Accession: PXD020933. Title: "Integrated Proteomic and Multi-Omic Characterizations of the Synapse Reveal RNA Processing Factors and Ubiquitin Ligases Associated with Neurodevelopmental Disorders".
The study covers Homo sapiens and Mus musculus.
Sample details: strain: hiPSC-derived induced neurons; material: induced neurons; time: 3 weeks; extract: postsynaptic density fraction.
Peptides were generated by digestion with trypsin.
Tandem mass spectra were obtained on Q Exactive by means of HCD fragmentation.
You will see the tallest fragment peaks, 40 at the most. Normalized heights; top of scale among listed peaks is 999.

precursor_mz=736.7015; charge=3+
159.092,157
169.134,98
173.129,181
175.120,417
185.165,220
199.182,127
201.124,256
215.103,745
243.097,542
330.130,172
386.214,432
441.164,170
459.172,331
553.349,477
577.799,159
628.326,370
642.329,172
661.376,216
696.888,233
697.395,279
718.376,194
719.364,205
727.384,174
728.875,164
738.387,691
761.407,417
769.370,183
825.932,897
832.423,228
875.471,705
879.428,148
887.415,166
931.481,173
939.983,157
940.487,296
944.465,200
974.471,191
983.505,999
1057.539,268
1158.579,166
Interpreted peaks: 983.505 y18^2; 825.932 y15^2; 215.103 a2; 875.471 y16^2; 243.097 b2; 386.214 y3; 175.120 y1; 761.407 y14^2; 459.172 b4; 940.487 y17^2 isotope; 697.395 y13^2 isotope; 696.888 y13^2; 661.376 y12^2; 931.481 y17-17^2; 330.130 b3; 441.164 b4-18; 939.983 y17^2
Putative peptide: [Delta:H(2)C(2)]-SESEVEEAAAIIAQRPDNPR
Match confidence: less likely, 25%